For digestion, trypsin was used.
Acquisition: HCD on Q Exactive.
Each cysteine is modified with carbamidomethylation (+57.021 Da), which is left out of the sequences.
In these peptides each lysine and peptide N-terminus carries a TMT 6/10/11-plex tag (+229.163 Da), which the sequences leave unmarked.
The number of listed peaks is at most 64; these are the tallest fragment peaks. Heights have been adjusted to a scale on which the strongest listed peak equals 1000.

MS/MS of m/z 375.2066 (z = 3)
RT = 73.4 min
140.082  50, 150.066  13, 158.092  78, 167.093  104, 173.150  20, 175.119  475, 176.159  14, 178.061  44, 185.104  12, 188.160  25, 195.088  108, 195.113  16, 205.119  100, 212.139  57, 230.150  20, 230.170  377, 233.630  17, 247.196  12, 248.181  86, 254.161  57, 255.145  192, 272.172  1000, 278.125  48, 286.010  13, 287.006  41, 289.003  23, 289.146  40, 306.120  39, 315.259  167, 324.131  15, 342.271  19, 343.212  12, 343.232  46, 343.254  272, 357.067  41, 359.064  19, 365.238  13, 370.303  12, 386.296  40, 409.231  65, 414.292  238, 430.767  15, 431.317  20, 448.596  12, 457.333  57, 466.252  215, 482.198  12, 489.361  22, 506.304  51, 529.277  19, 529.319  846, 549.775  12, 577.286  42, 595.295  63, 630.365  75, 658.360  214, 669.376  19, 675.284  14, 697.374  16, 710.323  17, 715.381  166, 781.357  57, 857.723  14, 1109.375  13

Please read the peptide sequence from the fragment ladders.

The precursor ion (m/z 375.2066, charge 3+) has a neutral mass of 1122.598 Da.

y ions: C-terminus first, starting mass water plus a proton (19.018):
y1 175.119: +156.101 = R
y2 272.172: +97.053 = P
y3 409.231: +137.059 = H
y4 466.252: +57.021 = G
y5 595.295: +129.043 = E
y6 710.323: +115.028 = D
y7 781.357: +71.034 = A
Step from the final y ion to the whole peptide (MH+): 342.25 = L/I with the terminal +229.16

The b-ion series, read from the N-terminus, with a start of 1.007 (one proton):
b1 343.254: +342.247 = L/I with the terminal +229.16
b2 414.292: +71.038 = A
b3 529.319: +115.027 = D
b4 658.360: +129.041 = E
b5 715.381: +57.021 = G
(MH+ - H2O) less the final b ion: 390.21 = a gap, left open

Matched to IADEGHPR, 1122.598 Da calc. The masses do not tell L from I, so that choice is not read from the ladders.

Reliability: 99%
Peak identities: 272.172 y2; 529.319 b3; 175.119 y1; 230.170 cleaved tag; 343.254 b1; 414.292 b2; 466.252 y4; 658.360 b4; 255.145 y2-NH3; 315.259 a1; 715.381 b5; 195.088 internal GH; 167.093 internal GH-CO; 205.119 y3 2+; 158.092 y1-NH3; 630.365 a4; 409.231 y3; 595.295 y5; 781.357 y7; 254.161 y2-H2O; 577.286 y5-H2O; 386.296 a2; 289.146 y5-H2O 2+; 306.120 internal EGH-H2O; 710.323 y6; 233.630 y4 2+; 697.374 b5-H2O; 324.131 internal EGH